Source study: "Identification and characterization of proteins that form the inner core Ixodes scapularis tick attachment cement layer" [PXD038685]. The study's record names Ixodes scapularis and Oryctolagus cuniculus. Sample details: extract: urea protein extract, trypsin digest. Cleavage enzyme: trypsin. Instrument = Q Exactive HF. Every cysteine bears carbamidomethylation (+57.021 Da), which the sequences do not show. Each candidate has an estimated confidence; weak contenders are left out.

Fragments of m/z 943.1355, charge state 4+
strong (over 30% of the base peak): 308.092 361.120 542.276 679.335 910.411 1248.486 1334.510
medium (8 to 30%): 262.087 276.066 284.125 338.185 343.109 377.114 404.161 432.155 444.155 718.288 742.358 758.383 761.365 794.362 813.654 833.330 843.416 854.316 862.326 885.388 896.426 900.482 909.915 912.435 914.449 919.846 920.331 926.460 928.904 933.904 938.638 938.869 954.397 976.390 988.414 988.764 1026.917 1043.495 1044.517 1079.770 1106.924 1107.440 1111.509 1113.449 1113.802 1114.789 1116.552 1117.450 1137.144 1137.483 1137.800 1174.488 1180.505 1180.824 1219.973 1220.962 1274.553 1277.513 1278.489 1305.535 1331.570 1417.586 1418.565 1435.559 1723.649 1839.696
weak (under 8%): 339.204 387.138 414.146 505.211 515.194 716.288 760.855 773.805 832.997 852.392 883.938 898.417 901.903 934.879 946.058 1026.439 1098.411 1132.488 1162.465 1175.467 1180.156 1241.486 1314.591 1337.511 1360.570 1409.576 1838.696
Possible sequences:
1. CAEATCDKPQIGPECTLDCQTGCYCDHGFYR - 0.99
Mods: only the fixed ones | Calculated monoisotopic mass: 3768.4830 Da | Mass error: +7.9 ppm | Explained intensity: 57% | Backbone bonds with an ion: 22 of 30 | Taxon: Ixodes scapularis | Precursor neutral mass: 3768.513 Da | Peptide ends: one end was not made by the enzyme
Fragment annotation:
262.087 → TC internal
276.066 → CD internal
284.125 → GPE internal
338.185 → y2
339.204 → PQI internal
343.109 → b3-H2O
361.120 → b3
377.114 → TCD internal
387.138 → PEC internal
404.161 → a4
414.146 → b4-H2O
432.155 → b4
444.155 → GPEC internal
505.211 → TCDK internal
515.194 → b5-H2O
542.276 → y4
679.335 → y5
718.288 → y11²⁺
773.805 → y12-NH3²⁺
794.362 → y6
813.654 → y19³⁺
862.326 → y13²⁺
919.846 → y14²⁺
938.638 → precursor-H2O⁴⁺
938.869 → precursor-NH3⁴⁺
954.397 → y7
976.390 → y15²⁺
1026.439 → y25³⁺
1026.917 → y16²⁺
1079.770 → y26³⁺
1098.411 → y17-NH3²⁺
1106.924 → y17²⁺
1113.449 → y27³⁺
1117.450 → y8
1137.144 → y28³⁺
1137.483 → y28³⁺ 13C
1180.156 → y29³⁺
1219.973 → y19²⁺
1248.486 → y20²⁺
1274.553 → b11
1277.513 → y9
1331.570 → b12
1334.510 → y10
1417.586 → y23²⁺
1435.559 → y11
1723.649 → y13
1838.696 → y14